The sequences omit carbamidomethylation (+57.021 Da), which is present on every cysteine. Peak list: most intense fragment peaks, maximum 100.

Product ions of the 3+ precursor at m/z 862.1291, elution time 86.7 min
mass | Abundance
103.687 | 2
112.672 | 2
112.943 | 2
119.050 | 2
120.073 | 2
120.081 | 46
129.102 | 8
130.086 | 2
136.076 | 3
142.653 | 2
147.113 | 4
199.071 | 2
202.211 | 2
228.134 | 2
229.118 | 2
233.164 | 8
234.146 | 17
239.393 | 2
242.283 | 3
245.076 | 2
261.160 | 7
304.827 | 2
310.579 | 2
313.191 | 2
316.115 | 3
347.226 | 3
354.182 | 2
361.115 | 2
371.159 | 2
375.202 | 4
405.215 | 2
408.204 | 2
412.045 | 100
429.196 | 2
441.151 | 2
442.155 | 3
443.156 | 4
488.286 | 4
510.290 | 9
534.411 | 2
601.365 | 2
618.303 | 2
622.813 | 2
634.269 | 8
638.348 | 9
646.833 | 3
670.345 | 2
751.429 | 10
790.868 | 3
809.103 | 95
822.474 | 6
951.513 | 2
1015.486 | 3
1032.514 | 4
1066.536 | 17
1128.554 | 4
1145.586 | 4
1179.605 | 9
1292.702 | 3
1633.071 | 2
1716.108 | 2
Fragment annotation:
* 120.081 = imm(F)
* 129.102 = y1-H2O
* 130.086 = y1-NH3
* 136.076 = imm(Y)
* 147.113 = y1
* 233.164 = a2
* 234.146 = y2
* 261.160 = b2
* 316.115 = internal-DEA
* 347.226 = y3
* 361.115 = internal-MND
* 375.202 = b3
* 405.215 = internal-IQY
* 429.196 = internal-LDEA
* 488.286 = b4
* 510.290 = y4
* 601.365 = b5
* 638.348 = y5
* 751.429 = y6
* 822.474 = y7
* 951.513 = y8
* 1015.486 = b9-NH3
* 1032.514 = b9
* 1066.536 = y9
* 1128.554 = b10-NH3
* 1145.586 = b10
* 1179.605 = y10
* 1292.702 = y11
Call: FLNLLMNDAIFLLDEAIQYLSK - 99%
PTMs: none; Formula: C121H190N26O34S; Monoisotopic mass: 2583.3658 Da; Matched intensity: 42%; Protein: Ubiquitin conjugation factor E4 A (UBE4A, Q14139); Residues: 787-808; Organism: Homo sapiens; Neutral mass: 2583.365 Da; Stretches of unproven order: F1-L2, M6-A9

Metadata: The sample is from Homo sapiens. The sample: material: ejaculated spermatozoa. Proteolysis: trypsin. The technique used to fragment the peptides was HCD.